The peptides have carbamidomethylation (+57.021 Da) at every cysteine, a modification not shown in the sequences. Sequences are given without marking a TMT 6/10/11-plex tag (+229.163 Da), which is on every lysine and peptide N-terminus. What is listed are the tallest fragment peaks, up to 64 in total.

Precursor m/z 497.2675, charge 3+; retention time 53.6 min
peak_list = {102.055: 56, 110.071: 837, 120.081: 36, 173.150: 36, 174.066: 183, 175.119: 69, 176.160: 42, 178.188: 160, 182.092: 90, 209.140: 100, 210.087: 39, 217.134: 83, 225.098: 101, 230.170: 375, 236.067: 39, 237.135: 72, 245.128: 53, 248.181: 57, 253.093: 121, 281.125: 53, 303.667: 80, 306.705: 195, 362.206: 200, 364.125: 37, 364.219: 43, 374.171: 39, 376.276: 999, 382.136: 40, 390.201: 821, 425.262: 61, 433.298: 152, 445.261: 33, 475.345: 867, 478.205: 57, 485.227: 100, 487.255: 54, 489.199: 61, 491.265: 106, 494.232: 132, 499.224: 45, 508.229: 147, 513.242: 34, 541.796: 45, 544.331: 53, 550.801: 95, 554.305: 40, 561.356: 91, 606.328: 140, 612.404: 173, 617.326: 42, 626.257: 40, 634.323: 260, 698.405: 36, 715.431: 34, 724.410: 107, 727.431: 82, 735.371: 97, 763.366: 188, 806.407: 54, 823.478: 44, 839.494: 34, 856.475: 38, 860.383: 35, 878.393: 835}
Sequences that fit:
1. CPFEDHVK | 0.99
Monoisotopic mass: 1488.7801 Da; Precursor error: +0.4 ppm; Share of listed intensity explained: 79%; From protein: Albumin (ALB, P02768)
Marked peaks: 376.276 (y1); 475.345 (y2); 612.404 (y3); 306.705 (y3^2); 727.431 (y4); 364.219 (y4^2); 856.475 (y5); 550.801 (y7^2); 390.201 (b1); 487.255 (b2); 634.323 (b3); 763.366 (b4); 878.393 (b5); 508.229 (b6^2); 541.796 (y7-H2O^2); 860.383 (b5-H2O); 499.224 (b6-H2O^2); 362.206 (a1); 606.328 (a3); 735.371 (a4); 491.265 (prec-H2O^3); 209.140 (int HV-CO); 217.134 (int PF-CO); 225.098 (int DH-CO); 237.135 (int HV); 245.128 (int PF); 253.093 (int DH); 364.125 (int EDH-H2O); 374.171 (int PFE); 382.136 (int EDH); 489.199 (int PFED); 626.257 (int PFEDH); 102.055 (immonium E); 110.071 (immonium H); 120.081 (immonium F); 230.170 (whole tag)

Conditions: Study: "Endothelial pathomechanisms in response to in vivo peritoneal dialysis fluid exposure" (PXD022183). The sample originates from Homo sapiens. The peptides come from proteins digested with trypsin. Instrument = Q Exactive; fragmentation = HCD.